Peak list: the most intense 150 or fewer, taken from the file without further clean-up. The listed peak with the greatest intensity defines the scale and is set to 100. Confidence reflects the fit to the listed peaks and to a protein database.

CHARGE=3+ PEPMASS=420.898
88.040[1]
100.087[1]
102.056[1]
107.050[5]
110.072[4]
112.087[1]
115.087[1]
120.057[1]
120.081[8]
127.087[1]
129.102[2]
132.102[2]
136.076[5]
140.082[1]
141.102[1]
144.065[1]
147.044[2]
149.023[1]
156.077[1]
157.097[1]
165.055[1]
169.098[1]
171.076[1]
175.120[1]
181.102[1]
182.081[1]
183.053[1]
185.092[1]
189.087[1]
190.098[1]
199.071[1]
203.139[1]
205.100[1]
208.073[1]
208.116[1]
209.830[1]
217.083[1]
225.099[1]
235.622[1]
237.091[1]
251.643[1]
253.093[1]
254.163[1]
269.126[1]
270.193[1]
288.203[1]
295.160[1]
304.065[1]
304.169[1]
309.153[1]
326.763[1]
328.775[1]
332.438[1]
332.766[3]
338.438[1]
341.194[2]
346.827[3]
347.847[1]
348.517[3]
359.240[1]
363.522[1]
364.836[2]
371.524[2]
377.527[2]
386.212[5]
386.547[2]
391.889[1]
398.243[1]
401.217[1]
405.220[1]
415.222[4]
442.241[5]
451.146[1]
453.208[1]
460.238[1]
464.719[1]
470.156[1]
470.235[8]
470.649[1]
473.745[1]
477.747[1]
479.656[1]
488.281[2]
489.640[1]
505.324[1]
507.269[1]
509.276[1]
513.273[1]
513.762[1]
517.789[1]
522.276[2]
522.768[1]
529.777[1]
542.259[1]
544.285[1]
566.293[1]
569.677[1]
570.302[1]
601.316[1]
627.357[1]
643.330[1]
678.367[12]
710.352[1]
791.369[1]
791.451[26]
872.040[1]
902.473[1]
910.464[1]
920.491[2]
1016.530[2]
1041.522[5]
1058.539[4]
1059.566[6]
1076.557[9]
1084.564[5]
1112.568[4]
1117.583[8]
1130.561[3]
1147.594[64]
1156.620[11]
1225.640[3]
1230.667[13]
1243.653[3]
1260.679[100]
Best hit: SPREFRERAL, 99%
Molecular formula: C54H89N19O16; Theoretical neutral mass: 1259.6735 Da; Matched intensity: 49%; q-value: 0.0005; Protein: WASP homolog-associated protein with actin, membranes and microtubules (WHAMM, Q8TF30); Observed mass: 1259.672 Da
Identified fragments: imm. E (102.06); imm. R-NH3 (112.09); imm. F (120.08); y1+ (132.10); a2+ (157.10); b2+ (185.09); y2+ (203.14); b4++ (235.62); b5++ (309.15); b3+ (341.19); y3+ (359.24); y9+++ (391.89); parent-NH3+++ (415.22); a4+ (442.24); b4-NH3+ (453.21); b4+ (470.24); y4+ (488.28); b8++ (529.78); y5-NH3+ (627.36); y6+ (791.45); y7+ (920.49); b8-NH3+ (1041.52); b8+ (1058.54); y8-NH3+ (1059.57); b9-NH3+ (1112.57); y9-NH3+ (1156.62); parent+ (1260.68)

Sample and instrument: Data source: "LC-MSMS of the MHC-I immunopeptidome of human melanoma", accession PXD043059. Sample source (organism): Homo sapiens. The sample: extract: MHC class I immunoprecipitated peptides. Protease: none. Run on orbitrap.